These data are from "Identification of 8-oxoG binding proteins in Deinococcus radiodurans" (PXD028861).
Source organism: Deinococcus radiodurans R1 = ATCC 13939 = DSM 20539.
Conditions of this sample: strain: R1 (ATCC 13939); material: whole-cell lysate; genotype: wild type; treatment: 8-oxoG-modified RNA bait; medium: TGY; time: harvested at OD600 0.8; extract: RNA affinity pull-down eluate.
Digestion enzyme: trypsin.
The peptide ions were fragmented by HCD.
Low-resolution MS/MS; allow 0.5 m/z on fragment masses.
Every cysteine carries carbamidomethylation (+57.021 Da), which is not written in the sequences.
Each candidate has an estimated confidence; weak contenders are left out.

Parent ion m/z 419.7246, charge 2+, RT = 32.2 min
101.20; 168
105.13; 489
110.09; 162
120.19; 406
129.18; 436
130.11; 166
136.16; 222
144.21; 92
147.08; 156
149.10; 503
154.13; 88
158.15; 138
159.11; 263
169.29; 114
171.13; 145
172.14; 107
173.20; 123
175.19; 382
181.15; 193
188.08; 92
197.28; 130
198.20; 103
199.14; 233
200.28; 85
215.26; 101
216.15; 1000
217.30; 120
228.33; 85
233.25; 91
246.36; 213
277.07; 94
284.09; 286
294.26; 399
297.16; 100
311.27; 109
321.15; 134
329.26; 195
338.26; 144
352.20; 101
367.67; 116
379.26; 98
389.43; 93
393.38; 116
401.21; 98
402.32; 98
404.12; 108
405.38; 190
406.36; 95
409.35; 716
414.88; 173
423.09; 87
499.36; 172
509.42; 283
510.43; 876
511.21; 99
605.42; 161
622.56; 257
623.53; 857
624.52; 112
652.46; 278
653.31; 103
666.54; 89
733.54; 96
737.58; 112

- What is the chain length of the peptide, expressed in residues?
  Its length is 7 residues.

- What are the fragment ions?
  136.16,immonium Y
158.15,y1-NH3
175.19,y1
199.14,b2-NH3
216.15,b2
311.27,b3-H2O
329.26,b3
338.26,y2
409.35,y3
510.43,y4
605.42,y5-H2O
623.53,y5
624.52,y5 M+1
737.58,y6

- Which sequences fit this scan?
  TNLTAYR, very strong